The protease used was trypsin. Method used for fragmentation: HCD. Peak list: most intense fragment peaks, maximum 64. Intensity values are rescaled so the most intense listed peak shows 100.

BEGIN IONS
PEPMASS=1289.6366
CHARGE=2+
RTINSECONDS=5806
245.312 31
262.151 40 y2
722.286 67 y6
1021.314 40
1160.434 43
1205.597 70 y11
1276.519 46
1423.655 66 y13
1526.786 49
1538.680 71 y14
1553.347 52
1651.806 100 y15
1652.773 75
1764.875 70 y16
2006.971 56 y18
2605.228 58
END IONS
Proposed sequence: TLEEVNQLLDSMGLTVLSEEDSR
How sure: highly likely
Mods: none
Share of listed intensity explained: 58%
Precursor neutral mass: 2577.259 Da
Order not fixed by the main ion series: T1-V5, N6-Q7, S11-M12, G13-L17, S18-D21, S22-R23